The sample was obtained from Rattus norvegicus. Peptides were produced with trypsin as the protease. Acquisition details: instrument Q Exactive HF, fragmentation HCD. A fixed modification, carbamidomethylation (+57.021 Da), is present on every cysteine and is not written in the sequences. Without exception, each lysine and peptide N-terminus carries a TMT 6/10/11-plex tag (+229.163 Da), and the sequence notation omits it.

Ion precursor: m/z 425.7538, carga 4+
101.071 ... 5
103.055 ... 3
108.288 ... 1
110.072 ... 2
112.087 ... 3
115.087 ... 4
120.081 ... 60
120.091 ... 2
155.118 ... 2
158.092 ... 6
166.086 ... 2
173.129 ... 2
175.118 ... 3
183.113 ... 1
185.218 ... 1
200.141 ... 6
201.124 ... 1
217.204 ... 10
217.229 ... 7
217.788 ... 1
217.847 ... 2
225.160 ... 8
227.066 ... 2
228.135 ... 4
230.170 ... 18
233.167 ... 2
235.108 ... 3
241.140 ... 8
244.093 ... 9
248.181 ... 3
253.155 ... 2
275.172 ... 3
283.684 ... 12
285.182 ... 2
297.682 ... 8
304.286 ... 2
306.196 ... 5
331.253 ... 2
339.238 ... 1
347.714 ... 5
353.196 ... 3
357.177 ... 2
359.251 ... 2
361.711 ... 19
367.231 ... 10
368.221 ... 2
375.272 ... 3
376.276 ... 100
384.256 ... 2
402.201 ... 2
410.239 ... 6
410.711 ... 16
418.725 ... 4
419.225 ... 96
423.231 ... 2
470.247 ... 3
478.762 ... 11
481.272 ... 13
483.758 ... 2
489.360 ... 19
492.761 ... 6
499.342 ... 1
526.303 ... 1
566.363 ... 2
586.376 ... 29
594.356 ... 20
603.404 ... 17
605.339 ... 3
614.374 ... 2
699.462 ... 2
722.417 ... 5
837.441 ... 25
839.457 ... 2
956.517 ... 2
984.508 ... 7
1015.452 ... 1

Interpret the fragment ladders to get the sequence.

The precursor sits at m/z 425.7538 with charge 4+, so the neutral mass is 1698.986 Da.

From a start of water plus a proton (19.018), the y ions read from the C-terminal end:
y1 376.276: +357.258 = K(+229.16)
y2 489.360: +113.084 = L/I
y3 603.404: +114.044 = N
From the final y ion to the whole peptide (MH+): 1096.59 = a gap of unknown composition

The b-ion series, read from the N-terminus, with a start of 1.007 (one proton):
b1 367.231: +366.224 = H with the terminal +229.16
b2 481.272: +114.041 = N
b3 594.356: +113.084 = L/I
b4 722.417: +128.061 = Q
b5 837.441: +115.024 = D
b6 984.508: +147.067 = F

Given the precursor mass, the b ion at 984.508 and the y ion at 603.404 break bonds that are 113.09 apart: L/I

Sequence matched: HNLQDFINIK (theoretical mass 1698.982 Da). Note that the steps do not separate L from I.

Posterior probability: 0.99
Peak assignments: 376.276 is y1, 489.360 is y2, 603.404 is y3, 367.231 is b1, 481.272 is b2, 241.140 is b2++, 594.356 is b3, 297.682 is b3++, 722.417 is b4, 361.711 is b4++, 837.441 is b5, 419.225 is b5++, 984.508 is b6, 492.761 is b6++, 359.251 is y1-NH3, 586.376 is y3-NH3, 699.462 is y4-NH3, 353.196 is b4-NH3++, 410.711 is b5-NH3++, 483.758 is b6-H2O++, 339.238 is a1, 566.363 is a3, 956.517 is a6, 200.141 is internal-NL-CO, 228.135 is internal-NL, 244.093 is internal-QD, 357.177 is internal-LQD, 101.071 is Q immonium, 110.072 is H immonium, 120.081 is F immonium, 230.170 is cleaved tag